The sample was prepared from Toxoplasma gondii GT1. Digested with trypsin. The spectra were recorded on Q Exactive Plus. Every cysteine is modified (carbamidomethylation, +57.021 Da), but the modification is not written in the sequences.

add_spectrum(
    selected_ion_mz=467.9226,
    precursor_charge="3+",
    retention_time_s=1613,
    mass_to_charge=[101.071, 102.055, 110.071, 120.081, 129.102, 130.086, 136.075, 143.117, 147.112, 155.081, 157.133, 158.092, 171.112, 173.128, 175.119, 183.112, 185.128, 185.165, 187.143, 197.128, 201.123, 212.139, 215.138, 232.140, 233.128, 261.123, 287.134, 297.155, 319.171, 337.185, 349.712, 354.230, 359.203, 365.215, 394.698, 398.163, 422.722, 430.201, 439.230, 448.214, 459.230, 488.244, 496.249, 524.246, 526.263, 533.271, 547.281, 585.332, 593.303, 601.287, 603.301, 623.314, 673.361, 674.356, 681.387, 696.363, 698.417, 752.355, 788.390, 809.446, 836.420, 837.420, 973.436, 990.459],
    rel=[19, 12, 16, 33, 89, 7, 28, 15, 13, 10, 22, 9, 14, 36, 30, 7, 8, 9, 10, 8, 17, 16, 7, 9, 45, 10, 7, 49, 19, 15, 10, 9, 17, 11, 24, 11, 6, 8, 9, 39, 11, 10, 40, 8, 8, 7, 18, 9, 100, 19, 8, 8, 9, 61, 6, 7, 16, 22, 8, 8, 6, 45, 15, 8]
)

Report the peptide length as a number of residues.
Length: 13 residues.

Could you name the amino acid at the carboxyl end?
Arginine (R).

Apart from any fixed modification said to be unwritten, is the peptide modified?
No, none to report.

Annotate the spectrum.
101.07 → immonium Q
136.08 → immonium Y
143.12 → a2
158.09 → y1-NH3
171.11 → b2
175.12 → y1
297.16 → y5(2+)
398.16 → PDGQ internal
439.23 → y3
496.25 → y4
593.30 → y5
681.39 → b7
809.45 → b8
973.44 → y9-NH3
990.46 → y9

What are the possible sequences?
1. LGIKPDGQPGYTR, very high